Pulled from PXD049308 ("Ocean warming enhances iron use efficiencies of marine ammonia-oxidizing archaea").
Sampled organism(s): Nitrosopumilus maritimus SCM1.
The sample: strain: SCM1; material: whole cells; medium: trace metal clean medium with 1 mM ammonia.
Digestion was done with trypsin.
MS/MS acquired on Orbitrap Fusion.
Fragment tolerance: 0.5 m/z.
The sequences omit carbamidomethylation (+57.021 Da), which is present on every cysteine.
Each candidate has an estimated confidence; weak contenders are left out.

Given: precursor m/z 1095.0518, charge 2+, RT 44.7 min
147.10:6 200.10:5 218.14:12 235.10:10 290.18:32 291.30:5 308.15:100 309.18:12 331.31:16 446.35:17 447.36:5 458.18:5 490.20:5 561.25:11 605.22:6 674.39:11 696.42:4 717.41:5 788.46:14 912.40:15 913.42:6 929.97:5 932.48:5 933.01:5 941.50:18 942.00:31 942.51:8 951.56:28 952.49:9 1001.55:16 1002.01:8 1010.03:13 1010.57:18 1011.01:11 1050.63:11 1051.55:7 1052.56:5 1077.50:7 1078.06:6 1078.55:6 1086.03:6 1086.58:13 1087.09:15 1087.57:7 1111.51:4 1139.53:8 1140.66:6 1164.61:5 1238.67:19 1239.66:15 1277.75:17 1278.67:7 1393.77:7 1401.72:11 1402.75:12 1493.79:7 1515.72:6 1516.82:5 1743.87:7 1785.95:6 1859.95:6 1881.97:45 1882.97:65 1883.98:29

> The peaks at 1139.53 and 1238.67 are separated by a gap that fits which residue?
The residue matching the gap of 99.14 is valine (V), residue mass 99.07.

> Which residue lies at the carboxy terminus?
Lysine, K.

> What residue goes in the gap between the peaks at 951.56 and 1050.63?
The residue mass of valine (V) is 99.07, which matches the gap of 99.07.

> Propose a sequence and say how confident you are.
GLHPSGFTDNLVYNLDDLAK
Confidence: firm, 99%
Lower-ranked matches: n/a

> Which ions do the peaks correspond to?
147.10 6 y1
200.10 5 y2-18
218.14 12 y2
235.10 10 unknown
290.18 32 b3-18
291.30 5 unknown
308.15 100 b3
309.18 12 unknown
331.31 16 y3
446.35 17 y4
447.36 5 y4 iso1
458.18 5 unknown
490.20 5 unknown
561.25 11 y5
605.22 6 unknown
674.39 11 y6
696.42 4 b7
717.41 5 unknown
788.46 14 y7
912.40 15 b9
913.42 6 b9 iso1
929.97 5 b17^2
932.48 5 y17-18^2
933.01 5 unknown
941.50 18 y17^2
942.00 31 unknown
942.51 8 unknown
951.56 28 y8
952.49 9 y8 iso1
1001.55 16 unknown
1002.01 8 unknown
1010.03 13 y18^2
1010.57 18 unknown
1011.01 11 unknown
1050.63 11 y9
1051.55 7 y9 iso1
1052.56 5 unknown
1077.50 7 unknown
1078.06 6 unknown
1078.55 6 unknown
1086.03 6 parent-18^2
1086.58 13 unknown
1087.09 15 unknown
1087.57 7 unknown
1111.51 4 a11
1139.53 8 b11
1140.66 6 b11 iso1
1164.61 5 unknown
1238.67 19 b12
1239.66 15 b12 iso1
1277.75 17 y11
1278.67 7 y11 iso1
1393.77 7 unknown
1401.72 11 b13
1402.75 12 b13 iso1
1493.79 7 y13
1515.72 6 b14
1516.82 5 b14 iso1
1743.87 7 b16
1785.95 6 unknown
1859.95 6 unknown
1881.97 45 y17
1882.97 65 y17 iso1
1883.98 29 unknown

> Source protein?
Large ribosomal subunit protein eL32 (Nmar_0391, A9A588), residues 70 to 89.

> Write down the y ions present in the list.
y1, y2, y3, y4, y5, y6, y7, y8, y9, y11, y13, y17 and y18.